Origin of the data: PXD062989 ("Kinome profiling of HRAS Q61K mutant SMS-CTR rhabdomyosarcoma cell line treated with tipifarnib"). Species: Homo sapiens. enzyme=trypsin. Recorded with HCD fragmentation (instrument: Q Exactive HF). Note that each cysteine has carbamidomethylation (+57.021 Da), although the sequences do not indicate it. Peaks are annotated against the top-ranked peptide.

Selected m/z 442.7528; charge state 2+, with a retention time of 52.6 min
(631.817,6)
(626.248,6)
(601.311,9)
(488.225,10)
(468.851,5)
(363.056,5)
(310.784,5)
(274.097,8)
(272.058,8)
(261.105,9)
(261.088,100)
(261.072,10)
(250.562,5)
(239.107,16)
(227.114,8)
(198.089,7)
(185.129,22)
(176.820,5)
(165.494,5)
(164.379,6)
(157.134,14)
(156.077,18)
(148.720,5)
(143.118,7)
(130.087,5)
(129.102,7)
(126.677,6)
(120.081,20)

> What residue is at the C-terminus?
Histidine [H].

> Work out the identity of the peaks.
y1 +H 156.077 | y2 +A 227.114 | y5 +GGF 488.225 | y6 +L 601.311 | b2 +AL 185.129 | a2 157.134 | imm(F) 120.081

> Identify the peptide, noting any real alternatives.
ALVLGGFAH
P(correct): 99%
Next best: nothing close

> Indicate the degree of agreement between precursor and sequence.
The mass error is -0.6 ppm, as the calculated m/z is 442.7531.

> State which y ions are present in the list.
y1, y2, y5 and y6.

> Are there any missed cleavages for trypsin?
None present.